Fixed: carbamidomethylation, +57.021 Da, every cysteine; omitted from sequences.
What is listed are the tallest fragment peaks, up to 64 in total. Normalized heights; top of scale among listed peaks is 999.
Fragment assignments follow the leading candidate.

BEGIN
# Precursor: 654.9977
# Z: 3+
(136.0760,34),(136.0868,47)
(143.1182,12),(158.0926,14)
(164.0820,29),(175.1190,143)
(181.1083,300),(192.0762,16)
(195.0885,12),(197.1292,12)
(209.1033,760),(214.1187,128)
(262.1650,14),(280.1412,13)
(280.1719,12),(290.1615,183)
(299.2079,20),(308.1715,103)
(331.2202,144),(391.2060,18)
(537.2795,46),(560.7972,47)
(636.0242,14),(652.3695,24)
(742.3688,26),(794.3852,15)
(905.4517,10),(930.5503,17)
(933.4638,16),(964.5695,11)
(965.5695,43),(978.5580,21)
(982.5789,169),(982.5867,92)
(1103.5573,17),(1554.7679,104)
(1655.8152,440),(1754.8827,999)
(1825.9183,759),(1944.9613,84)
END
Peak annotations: 175.12: y1 | 537.28: y4 | 794.39: y6 | 560.80: y9^2+ | 742.37: y12^2+ | 1554.77: y13 | 1655.82: y14 | 1754.88: y15 | 1825.92: y16 | 209.10: b2 | 308.17: b3 | 158.09: y1-NH3 | 1103.56: y9-NH3 | 290.16: b3-H2O | 391.21: b4-H2O | 181.11: a2
Peptide call: HAVTAFSEGLRQEFSQR
Certainty: 99%
Elemental formula: C85H131N27O27; Precursor error: +0.3 ppm; Matched intensity: 80%; Bond coverage: 9 of 16; Source protein: Putative oxidoreductase, short chain dehydrogenase/reductase family (NVIE_018500, A0A060HKU4); Protein's organism: Nitrososphaera viennensis; Neutral mass: 1961.971 Da

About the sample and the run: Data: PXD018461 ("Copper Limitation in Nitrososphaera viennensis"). Sampled organism(s): Nitrososphaera viennensis EN76. Sample details: strain: EN76; material: cells; treatment: copper limitation (TETA chelator); time: 13 days; extract: TRIzol protein extract. Peptides were produced with trypsin as the protease. Recorded on Q Exactive Plus. Fragment peaks have been charge-reduced to 1+ wherever their charge could be determined.